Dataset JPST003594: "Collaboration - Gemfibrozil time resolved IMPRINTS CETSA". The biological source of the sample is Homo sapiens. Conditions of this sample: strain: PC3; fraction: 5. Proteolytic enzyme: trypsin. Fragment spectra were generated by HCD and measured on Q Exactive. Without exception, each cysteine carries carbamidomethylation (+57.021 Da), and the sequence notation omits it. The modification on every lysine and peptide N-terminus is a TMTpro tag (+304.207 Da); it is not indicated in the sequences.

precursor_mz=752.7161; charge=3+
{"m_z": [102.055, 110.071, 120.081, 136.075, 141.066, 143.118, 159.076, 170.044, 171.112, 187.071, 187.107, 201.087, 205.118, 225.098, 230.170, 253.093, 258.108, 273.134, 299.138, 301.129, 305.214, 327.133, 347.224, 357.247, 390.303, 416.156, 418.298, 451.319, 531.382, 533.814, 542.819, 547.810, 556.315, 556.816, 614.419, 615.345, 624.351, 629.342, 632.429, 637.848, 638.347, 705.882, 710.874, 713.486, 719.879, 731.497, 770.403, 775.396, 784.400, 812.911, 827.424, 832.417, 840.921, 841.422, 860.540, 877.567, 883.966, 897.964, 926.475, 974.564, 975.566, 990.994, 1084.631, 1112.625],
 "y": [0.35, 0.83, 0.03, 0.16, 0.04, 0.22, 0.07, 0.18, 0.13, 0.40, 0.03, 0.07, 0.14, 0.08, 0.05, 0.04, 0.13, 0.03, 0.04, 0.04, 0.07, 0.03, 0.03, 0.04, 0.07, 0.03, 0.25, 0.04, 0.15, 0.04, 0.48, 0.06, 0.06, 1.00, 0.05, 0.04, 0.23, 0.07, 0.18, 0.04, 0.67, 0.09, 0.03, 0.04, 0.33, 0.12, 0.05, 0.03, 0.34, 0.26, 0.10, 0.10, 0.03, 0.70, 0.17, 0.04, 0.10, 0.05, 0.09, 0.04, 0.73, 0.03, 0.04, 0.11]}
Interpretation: ILTVEDHYYEGGIGEAVS [very strong, 99%]
Mods: only the fixed ones | Molecular formula: C95[13C]7H155N21[15N]2O34 | Mass error: -0.8 ppm | Matched intensity: 83% | Protein match: Transketolase (TKT, P29401) | Observed mass: 2255.126 Da | Order taken from the database: V17-S18
Annotated peaks:
E immonium	102.055
H immonium	110.071
Y immonium	136.075
internal-GI-CO	143.118
internal-EG-CO	159.076
internal-GI	171.112
internal-EG	187.071
y_2-H2O+	187.107
internal-EA	201.087
y_2+	205.118
internal-DH-CO	225.098
internal-DH	253.093
internal-GEA	258.108
internal-HY-CO	273.134
internal-YY-CO	299.138
internal-HY	301.129
intact tag	305.214
internal-YY	327.133
a_1+	390.303
internal-DHY	416.156
b_1+	418.298
b_2+	531.382
b_7-H2O++	547.810
b_7++	556.816
b_3-H2O+	614.419
b_8-H2O++	629.342
b_3+	632.429
b_8++	638.347
b_9-H2O++	710.874
b_4-H2O+	713.486
b_9++	719.879
b_4+	731.497
b_10-H2O++	775.396
b_10++	784.400
b_11++	812.911
b_12-H2O++	832.417
b_12++	841.422
b_5+	860.540
b_13++	897.964
b_14++	926.475
b_6+	975.566
b_15++	990.994
a_7+	1084.631
b_7+	1112.625